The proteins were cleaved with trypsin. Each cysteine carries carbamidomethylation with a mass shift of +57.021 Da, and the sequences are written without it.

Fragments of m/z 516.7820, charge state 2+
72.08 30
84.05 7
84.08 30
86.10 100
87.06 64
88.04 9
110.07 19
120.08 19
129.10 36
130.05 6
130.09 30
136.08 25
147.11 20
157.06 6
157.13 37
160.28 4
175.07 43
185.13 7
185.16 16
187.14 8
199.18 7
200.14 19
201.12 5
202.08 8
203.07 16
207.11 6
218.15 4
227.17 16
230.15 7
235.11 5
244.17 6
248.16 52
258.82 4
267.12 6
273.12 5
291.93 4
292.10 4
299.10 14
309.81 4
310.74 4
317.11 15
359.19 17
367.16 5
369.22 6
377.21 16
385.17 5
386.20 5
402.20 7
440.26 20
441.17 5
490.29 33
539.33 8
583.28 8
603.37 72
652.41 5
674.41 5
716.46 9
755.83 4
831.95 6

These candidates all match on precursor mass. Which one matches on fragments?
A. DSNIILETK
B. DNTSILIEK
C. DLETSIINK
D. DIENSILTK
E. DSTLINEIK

Choice A, DSNIILETK. b and y ion matches: 8 for A, 1 for B, 2 for C, 2 for D and 2 for E.

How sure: 99%
Fragment assignments:
147.11	y1
248.16	y2
377.21	y3
490.29	y4
603.37	y5
716.46	y6
203.07	b2
317.11	b3
129.10	y1-H2O
130.09	y1-NH3
230.15	y2-H2O
359.19	y3-H2O
299.10	b3-H2O
88.04	a1
175.07	a2
199.18	int. II-CO
202.08	int. SN
227.17	int. II
84.05	Imm-E-H2O
84.08	Imm-K-NH3
86.10	Imm-L/I
87.06	Imm-N